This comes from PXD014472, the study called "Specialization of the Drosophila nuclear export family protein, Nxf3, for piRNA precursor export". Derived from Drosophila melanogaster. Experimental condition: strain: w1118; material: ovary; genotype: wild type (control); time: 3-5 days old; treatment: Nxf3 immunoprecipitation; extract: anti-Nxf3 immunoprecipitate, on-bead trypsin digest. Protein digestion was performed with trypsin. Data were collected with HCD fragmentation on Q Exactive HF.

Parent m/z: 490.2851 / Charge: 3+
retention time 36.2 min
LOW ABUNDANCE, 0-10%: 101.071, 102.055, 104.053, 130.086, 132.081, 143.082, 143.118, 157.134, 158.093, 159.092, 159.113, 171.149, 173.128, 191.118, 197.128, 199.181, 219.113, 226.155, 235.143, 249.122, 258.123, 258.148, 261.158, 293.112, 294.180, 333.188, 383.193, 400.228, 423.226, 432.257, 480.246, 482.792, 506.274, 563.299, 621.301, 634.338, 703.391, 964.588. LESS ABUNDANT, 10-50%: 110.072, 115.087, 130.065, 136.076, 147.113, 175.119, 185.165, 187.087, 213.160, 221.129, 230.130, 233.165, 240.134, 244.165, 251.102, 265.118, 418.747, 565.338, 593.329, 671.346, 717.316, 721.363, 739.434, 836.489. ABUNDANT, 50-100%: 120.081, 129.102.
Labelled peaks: 102.055 imm E, 129.102 y1-H2O, 130.086 y1-NH3, 136.076 imm Y, 147.113 y1, 185.165 a2, 213.160 b2, 226.155 y2-H2O, 244.165 y2, 294.180 int. PPV, 383.193 int. PVEG, 418.747 y8++, 423.226 int. PPVE, 480.246 int. PPVEG, 482.792 y9++, 593.329 int. PPVEGL, 739.434 y7, 836.489 y8, 964.588 y9
Interpretation: IVYEKPPVEGLPK
Probability correct: 0.99
Molecular formula: C70H113N15O19 | Calculated monoisotopic mass: 1467.8337 Da | Mass error: -0.2 ppm | Explained intensity: 45% | Cleavages seen: 6 of 12 | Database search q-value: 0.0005 | Protein: Multifunctional protein r (r, P05990) | Residues: 151-163 | Precursor neutral mass: 1467.833 Da | Stretches of unproven order: I1-V2, Y3-E4, P7-L11